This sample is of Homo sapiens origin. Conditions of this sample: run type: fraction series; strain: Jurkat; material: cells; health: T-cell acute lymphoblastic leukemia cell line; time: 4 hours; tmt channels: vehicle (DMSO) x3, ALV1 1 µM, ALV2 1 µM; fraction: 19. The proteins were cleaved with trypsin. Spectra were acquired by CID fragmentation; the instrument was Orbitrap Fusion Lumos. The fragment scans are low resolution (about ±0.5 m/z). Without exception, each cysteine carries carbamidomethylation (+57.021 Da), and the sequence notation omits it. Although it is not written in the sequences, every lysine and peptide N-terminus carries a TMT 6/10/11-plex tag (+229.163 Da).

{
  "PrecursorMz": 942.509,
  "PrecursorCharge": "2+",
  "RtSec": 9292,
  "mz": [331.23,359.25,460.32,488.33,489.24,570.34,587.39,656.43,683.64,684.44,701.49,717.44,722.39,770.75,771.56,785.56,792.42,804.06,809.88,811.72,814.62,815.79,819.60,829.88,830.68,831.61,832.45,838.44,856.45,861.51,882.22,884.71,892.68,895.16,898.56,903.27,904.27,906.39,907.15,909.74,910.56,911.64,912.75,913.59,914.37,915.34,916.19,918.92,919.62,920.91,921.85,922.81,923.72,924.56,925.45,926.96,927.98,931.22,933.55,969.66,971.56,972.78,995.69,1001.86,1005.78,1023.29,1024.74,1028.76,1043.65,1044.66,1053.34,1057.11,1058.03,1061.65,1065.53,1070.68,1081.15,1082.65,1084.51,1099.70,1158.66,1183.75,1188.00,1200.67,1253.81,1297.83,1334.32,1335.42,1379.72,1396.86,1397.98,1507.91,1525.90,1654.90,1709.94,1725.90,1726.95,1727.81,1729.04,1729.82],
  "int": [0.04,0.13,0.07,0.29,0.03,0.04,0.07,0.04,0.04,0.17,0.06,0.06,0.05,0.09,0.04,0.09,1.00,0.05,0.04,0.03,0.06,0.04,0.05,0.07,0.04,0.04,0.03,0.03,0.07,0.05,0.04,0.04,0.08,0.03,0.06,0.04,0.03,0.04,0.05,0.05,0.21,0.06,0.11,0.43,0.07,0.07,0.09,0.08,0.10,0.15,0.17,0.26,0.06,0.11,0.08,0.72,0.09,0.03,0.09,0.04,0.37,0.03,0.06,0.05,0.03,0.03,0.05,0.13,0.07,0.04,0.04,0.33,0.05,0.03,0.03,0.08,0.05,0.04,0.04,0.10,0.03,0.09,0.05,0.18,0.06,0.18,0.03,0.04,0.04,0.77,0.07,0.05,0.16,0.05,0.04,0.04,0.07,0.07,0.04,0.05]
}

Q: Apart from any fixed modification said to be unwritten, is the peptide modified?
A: No, none to report.

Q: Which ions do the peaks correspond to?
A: 331.23 is a1 | 359.25 is y3 or b1 | 460.32 is a2 | 488.33 is b2 | 489.24 is b2 isotope | 570.34 is y5-NH3 | 587.39 is y5 | 656.43 is a4 | 684.44 is b4 | 701.49 is y6 | 785.56 is b5 | 814.62 is y7 | 856.45 is b6 | 913.59 is y8 | 933.55 is p-H2O^2 | 971.56 is b7 | 1028.76 is y9 | 1070.68 is b8 | 1082.65 is y10-NH3 | 1099.70 is y10 | 1183.75 is b9 | 1200.67 is y11 | 1297.83 is b10 | 1396.86 is y13 | 1397.98 is y13 isotope | 1525.90 is y14 or b12 | 1709.94 is b14

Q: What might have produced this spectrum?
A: EEPVTADVINPMALR - 99%

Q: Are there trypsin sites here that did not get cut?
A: None.

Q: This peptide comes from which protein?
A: U4/U6.U5 tri-snRNP-associated protein 1 (SART1, O43290), residues 148 to 162.

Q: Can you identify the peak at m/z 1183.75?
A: Peak m/z 1183.75 -> b9: the first 9 residues (EEPVTADVI), charge 1+.

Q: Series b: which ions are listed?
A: b2, b4, b5, b6, b7, b8, b9, b10 and b14.